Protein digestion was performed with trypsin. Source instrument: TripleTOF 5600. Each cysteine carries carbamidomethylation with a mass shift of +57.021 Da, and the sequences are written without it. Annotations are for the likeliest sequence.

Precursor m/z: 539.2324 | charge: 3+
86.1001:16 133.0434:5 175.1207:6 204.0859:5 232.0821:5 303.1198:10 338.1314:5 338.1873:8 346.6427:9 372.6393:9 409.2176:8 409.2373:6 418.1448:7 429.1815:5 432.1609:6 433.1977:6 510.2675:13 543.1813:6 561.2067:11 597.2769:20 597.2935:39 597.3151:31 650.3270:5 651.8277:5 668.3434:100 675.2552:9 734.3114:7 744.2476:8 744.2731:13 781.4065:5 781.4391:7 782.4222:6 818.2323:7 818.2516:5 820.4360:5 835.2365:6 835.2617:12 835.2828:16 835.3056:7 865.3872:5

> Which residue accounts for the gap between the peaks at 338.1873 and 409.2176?
The match is alanine (A): gap 71.0303, residue mass 71.0371.

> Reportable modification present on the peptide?
No, nothing to report.

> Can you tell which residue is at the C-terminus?
Arginine, written R.

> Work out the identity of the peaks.
  133.0434 a1
  175.1207 y1
  303.1198 b3
  338.1873 y2
  409.2176 y3
  432.1609 b4
  510.2675 y4
  543.1813 b5-18
  561.2067 b5
  597.2935 y5
  650.3270 y6-18
  668.3434 y6
  675.2552 b6
  781.4065 y7
  818.2516 b7-17
  835.2617 b7

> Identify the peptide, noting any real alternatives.
CAAEENCLASTAYR - firm

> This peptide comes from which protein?
Protein-lysine 6-oxidase (LOX, P28300), residues 238 to 251.

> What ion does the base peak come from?
m/z 668.3434: y6, the last 6 residues (ASTAYR), charge 1+.

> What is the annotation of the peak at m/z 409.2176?
m/z 409.2176 = y3; the last 3 residues (AYR), charge 1+.